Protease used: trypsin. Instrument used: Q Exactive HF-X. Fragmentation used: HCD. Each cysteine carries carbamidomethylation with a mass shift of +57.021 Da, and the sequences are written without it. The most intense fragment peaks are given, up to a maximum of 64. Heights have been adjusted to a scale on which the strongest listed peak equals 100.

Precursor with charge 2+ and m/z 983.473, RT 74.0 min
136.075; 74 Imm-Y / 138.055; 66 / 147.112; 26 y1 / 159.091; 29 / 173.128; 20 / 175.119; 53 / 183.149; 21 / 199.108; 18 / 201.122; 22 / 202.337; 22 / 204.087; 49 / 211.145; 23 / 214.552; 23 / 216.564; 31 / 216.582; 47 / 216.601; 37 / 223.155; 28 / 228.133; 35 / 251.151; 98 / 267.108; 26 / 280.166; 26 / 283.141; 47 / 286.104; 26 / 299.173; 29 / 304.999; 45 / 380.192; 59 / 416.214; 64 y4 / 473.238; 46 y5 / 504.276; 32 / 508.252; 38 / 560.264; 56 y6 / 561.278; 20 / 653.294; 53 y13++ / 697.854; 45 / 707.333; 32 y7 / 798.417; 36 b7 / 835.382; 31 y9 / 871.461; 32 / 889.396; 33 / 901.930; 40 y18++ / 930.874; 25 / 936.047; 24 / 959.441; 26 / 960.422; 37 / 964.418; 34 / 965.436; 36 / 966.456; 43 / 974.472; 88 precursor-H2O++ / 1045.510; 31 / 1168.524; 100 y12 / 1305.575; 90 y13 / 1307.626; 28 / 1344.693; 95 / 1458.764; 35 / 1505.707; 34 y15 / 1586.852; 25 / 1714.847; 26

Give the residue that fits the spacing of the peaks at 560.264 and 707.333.
Delta = 147.069; match: phenylalanine (F) (residue mass 147.068).

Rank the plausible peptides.
  YPSLSIHGFEGAFSGPGDK (99%)

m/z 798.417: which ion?
m/z: 798.417 | Ion: b7 | Description: the first 7 residues (YPSLSIH), charge 1+

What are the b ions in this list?
b7.

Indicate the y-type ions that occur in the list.
y1, y4, y5, y6, y7, y9, y12, y13, y15 and y18.